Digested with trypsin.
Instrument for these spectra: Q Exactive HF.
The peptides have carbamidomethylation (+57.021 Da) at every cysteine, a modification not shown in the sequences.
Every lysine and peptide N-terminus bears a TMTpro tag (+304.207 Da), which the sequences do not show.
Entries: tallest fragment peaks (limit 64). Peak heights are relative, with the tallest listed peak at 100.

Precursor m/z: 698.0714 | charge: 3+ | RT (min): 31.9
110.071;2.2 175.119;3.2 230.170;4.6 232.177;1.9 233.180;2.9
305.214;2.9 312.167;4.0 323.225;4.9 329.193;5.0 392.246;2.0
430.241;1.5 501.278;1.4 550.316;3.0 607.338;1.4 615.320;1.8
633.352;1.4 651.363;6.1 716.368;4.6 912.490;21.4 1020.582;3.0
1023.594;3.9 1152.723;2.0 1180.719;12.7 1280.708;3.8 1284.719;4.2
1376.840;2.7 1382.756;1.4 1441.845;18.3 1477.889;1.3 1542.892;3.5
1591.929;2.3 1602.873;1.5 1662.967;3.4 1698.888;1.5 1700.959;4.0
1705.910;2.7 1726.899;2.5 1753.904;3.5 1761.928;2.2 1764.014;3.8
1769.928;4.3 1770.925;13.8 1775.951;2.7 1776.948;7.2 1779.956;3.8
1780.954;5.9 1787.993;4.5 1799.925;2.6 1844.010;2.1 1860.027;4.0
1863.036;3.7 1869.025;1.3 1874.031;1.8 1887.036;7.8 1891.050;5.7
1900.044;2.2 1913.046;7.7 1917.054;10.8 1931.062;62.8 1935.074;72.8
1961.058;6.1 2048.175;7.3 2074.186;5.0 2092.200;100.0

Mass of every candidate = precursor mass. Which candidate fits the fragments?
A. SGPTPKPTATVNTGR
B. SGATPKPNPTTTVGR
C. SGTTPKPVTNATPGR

C (SGTTPKPVTNATPGR).

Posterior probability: 0.99
Identified fragments:
175.119: y1+
329.193: y3+
430.241: y4+
501.278: y5+
615.320: y6+
716.368: y7+
912.490: y9+
1441.845: y11+
1542.892: y12+
1700.959: y14+
392.246: b1+
550.316: b3+
651.363: b4+
1180.719: b6+
1376.840: b8+
1477.889: b9+
1591.929: b10+
1662.967: b11+
1764.014: b12+
312.167: y3-NH3+
633.352: b4-H2O+
1152.723: a6+
2092.200: precursor+
305.214: tag ion